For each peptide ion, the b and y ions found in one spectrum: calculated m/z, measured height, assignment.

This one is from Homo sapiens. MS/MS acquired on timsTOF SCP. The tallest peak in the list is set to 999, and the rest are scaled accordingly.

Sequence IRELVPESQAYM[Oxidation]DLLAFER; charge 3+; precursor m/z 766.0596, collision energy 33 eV
{270.192, 26} b2
{304.162, 162} y2
{354.724, 321} b6 2+
{374.721, 155} y6 2+
{399.235, 176} b3
{419.245, 145} b7 2+
{451.230, 544} y3
{462.761, 160} b8 2+
{512.319, 206} b4
{522.267, 218} y4
{526.790, 176} b9 2+
{562.309, 49} b10 2+
{587.284, 166} y9 2+
{611.388, 999} b5
{622.803, 211} y10 2+
{635.351, 314} y5
{643.841, 199} b11 2+
{708.440, 141} b6
{717.358, 63} b12 2+
{730.348, 115} y12 2+
{748.435, 218} y6
{774.872, 96} b13 2+
{831.414, 188} b14 2+
{837.483, 160} b7
{843.396, 120} y14 2+
{863.462, 195} y7
{887.956, 49} b15 2+
{923.474, 162} b16 2+
{924.515, 98} b8
{1010.498, 129} y8
{1052.573, 91} b9
{1123.611, 106} b10
{1173.561, 21} y9
{1244.598, 59} y10

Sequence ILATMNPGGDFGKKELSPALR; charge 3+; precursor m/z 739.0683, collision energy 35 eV
{227.175, 571} b2
{298.213, 965} b3
{359.240, 479} y3
{399.260, 428} b4
{456.293, 991} y4
{457.277, 470} y8 2+
{530.301, 554} b5
{543.325, 504} y5
{549.835, 437} y10 2+
{623.369, 562} y11 2+
{644.344, 428} b6
{656.409, 663} y6
{680.883, 285} y12 2+
{709.394, 193} y13 2+
{737.904, 554} y14 2+
{741.396, 76} b7
{780.398, 739} b15 2+
{785.452, 621} y7
{786.431, 562} y15 2+
{843.452, 999} y16 2+
{908.972, 420} y17 2+
{913.547, 437} y8
{959.496, 319} y18 2+
{995.015, 453} y19 2+
{1098.663, 160} y10

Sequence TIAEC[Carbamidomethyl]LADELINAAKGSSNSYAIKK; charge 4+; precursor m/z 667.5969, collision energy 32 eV
{275.208, 560} y2
{286.176, 419} b3
{388.292, 385} y3
{412.237, 601} y7 2+
{459.329, 250} y4
{499.269, 263} y9 2+
{575.249, 338} b5
{591.828, 412} y11 2+
{622.392, 135} y5
{627.346, 520} y12 2+
{662.865, 999} y13 2+
{688.333, 412} b6
{709.424, 331} y6
{719.886, 621} y14 2+
{759.371, 317} b7
{776.428, 230} y15 2+
{823.467, 230} y7
{832.970, 419} y16 2+
{910.499, 230} y8
{955.005, 675} y18 2+
{990.523, 338} y19 2+
{997.531, 351} y9
{1003.440, 364} b9
{1047.066, 635} y20 2+
{1054.553, 135} y10
{1116.524, 122} b10

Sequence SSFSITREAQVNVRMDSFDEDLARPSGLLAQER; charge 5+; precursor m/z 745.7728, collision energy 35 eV
{304.162, 211} y2
{308.674, 249} y5 2+
{322.140, 417} b3
{390.206, 469} b7 2+
{409.172, 230} b4
{432.220, 305} y3
{454.727, 253} b8 2+
{485.769, 305} y9 2+
{503.257, 563} y4
{554.275, 314} b10 2+
{563.820, 249} y10 2+
{599.339, 572} y11 2+
{603.809, 310} b11 2+
{616.341, 441} y5
{655.881, 446} y12 2+
{660.831, 42} b12 2+
{713.394, 558} y13 2+
{729.425, 277} y6
{777.915, 999} y14 2+
{779.405, 141} b7
{835.429, 267} y15 2+
{853.936, 375} b15 2+
{873.479, 103} y8
{908.447, 328} b8
{911.449, 577} b16 2+
{952.479, 108} y17 2+
{954.965, 178} b17 2+
{970.532, 42} y9
{979.484, 155} b9
{1075.513, 258} y19 2+
{1086.013, 338} b19 2+
{1107.543, 103} b10
{1153.563, 385} y20 2+

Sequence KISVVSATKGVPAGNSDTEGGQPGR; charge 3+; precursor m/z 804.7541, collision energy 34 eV
{329.193, 247} y3
{401.196, 947} y8 2+
{428.287, 690} b4
{457.252, 937} y4
{457.787, 968} b9 2+
{486.298, 999} b10 2+
{502.226, 608} y10 2+
{514.273, 463} y5
{527.355, 669} b5
{535.832, 618} b11 2+
{571.295, 896} y6
{584.358, 927} b12 2+
{619.877, 536} b13 2+
{671.803, 474} y14 2+
{685.424, 206} b7
{700.337, 247} y7
{705.409, 947} b15 2+
{749.848, 525} y16 2+
{786.472, 155} b8
{801.385, 381} y8
{806.439, 577} b17 2+
{899.938, 608} y19 2+
{914.567, 412} b9
{916.412, 515} y9
{943.454, 391} y20 2+
{971.588, 350} b10
{992.988, 494} y21 2+
{1042.535, 258} b22 2+
{1070.657, 844} b11
{1086.038, 93} y23 2+
{1174.508, 237} y12
{1245.545, 258} y13

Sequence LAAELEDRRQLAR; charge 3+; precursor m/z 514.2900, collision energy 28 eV
{256.166, 719} b3
{322.204, 999} y5 2+
{359.240, 831} y3
{385.208, 539} b4
{400.254, 696} y6 2+
{487.299, 494} y4
{578.831, 539} y9 2+
{627.335, 584} b6
{643.352, 808} y10 2+
{643.400, 483} y5
{678.871, 662} y11 2+
{714.389, 618} y12 2+
{742.362, 146} b7

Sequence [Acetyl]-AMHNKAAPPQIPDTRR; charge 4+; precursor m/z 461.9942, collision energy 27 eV
{216.638, 540} y3 2+
{322.677, 389} y5 2+
{331.220, 639} y2
{348.168, 279} b6 2+
{379.219, 290} y6 2+
{382.154, 343} b3
{432.268, 296} y3
{443.249, 999} y7 2+
{491.775, 511} y8 2+
{496.197, 779} b4
{540.301, 575} y9 2+
{575.820, 529} y10 2+
{601.311, 372} b11 2+
{611.339, 679} y11 2+
{624.292, 145} b5
{644.347, 529} y5
{695.329, 383} b6
{757.432, 290} y6
{766.366, 250} b7
{960.472, 296} b9
{982.543, 296} y8

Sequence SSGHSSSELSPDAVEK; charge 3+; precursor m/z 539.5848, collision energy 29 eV
{276.155, 445} y2
{329.674, 999} y6 2+
{369.152, 470} b4
{373.190, 764} y7 2+
{375.224, 537} y3
{456.184, 201} b5
{543.216, 529} b6
{561.288, 361} y5
{630.248, 672} b7
{658.341, 403} y6
{745.373, 479} y7
{759.290, 361} b8
{872.374, 210} b9

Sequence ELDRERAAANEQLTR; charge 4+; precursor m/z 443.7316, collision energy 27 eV
{276.167, 927} y2
{322.156, 236} b5 2+
{389.251, 999} y3
{400.206, 352} b6 2+
{471.244, 227} b8 2+
{506.762, 473} b9 2+
{514.262, 150} b4
{517.309, 410} y4
{563.784, 642} b10 2+
{565.307, 87} y10 2+
{628.305, 405} b11 2+
{643.305, 550} b5
{692.334, 236} b12 2+
{941.480, 106} b8